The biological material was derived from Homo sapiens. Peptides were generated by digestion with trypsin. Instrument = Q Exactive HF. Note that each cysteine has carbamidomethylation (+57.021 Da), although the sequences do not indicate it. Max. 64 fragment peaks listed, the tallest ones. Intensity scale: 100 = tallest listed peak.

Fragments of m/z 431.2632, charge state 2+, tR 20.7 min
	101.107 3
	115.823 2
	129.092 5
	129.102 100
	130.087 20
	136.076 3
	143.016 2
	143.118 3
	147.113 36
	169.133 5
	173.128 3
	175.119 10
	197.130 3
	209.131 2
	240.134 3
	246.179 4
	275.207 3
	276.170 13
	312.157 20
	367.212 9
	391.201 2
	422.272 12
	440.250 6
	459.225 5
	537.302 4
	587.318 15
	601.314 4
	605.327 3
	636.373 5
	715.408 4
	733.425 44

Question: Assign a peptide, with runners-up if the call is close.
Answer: KPVDFKK
Estimated probability: 0.99

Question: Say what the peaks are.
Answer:
  101.107 a1
  129.102 y1-H2O
  130.087 y1-NH3
  147.113 y1
  169.133 int(PV-CO)
  197.130 int(PV)
  209.131 b2-NH3
  275.207 y2
  276.170 int(FK)
  312.157 int(PVD)
  367.212 y6++
  422.272 y3
  440.250 b4
  459.225 int(PVDF)
  537.302 y4
  587.318 b5
  636.373 y5
  715.408 b6
  733.425 y6

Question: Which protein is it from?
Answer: SWI/SNF-related matrix-associated actin-dependent regulator of chromatin subfamily A member 2 (SMARCA2, P51531), residues 1445 to 1451; the same sequence is also encoded elsewhere (other genes: 1).